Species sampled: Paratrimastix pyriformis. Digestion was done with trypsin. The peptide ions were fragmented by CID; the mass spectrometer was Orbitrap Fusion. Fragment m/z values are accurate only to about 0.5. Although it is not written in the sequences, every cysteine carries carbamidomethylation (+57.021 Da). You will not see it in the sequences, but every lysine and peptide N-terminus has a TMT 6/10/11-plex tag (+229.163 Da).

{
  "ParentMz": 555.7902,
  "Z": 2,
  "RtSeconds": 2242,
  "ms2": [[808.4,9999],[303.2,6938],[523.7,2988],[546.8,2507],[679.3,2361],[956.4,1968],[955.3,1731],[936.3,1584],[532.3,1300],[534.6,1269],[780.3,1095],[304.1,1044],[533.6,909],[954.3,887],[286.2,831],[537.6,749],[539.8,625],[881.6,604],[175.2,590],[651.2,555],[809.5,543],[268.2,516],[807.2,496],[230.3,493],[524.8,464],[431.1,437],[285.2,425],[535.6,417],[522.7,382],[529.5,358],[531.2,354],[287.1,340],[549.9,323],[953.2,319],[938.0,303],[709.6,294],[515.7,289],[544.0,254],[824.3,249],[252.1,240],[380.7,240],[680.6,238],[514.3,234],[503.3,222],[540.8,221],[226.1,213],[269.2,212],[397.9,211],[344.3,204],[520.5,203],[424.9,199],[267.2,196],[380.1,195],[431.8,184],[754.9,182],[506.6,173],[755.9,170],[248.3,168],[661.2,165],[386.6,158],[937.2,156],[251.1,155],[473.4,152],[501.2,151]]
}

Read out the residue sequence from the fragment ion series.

Converting the precursor at m/z 555.7902 (2+) to neutral mass gives 1109.566 Da.

y series from the C-terminal end, starting value H2O + H+ (19.018):
y1 175.2: +156.2 = R
y2 303.2: +128.0 = Q
y ion 824.3: +521.1 = residues left unassigned
Whole peptide (MH+) minus the last y ion: 286.3 = G with the terminal +229.16

b series, N-terminal end first, starting from the mass of a proton (1.007):
b ion 344.3: +343.3 = a gap consistent with N, or G + G, after taking off the terminal +229.16
b ion 431.1: +86.8 = S
b ion 532.3: +101.2 = T
b ion 679.3: +147.0 = F
b ion 808.4: +129.1 = E
b ion 936.3: +127.9 = Q
What is left from the last b ion to MH+ less water: 156.3 = R

Across the two ladders, b 344.3 to the complement of y 824.3: 57.0 = G

So the match is GGSTFEQR, and its mass works out to 1109.567 Da.

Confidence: 99%
Fragment ions: 175.2 = y1, 303.2 = y2, 824.3 = y7, 344.3 = b2, 431.1 = b3, 532.3 = b4, 679.3 = b5, 808.4 = b6, 936.3 = b7, 285.2 = y2-H2O, 286.2 = y2-NH3, 514.3 = b4-H2O, 546.8 = precursor-H2O 2+, 809.5 = b6 M+1, 937.2 = b7 M+1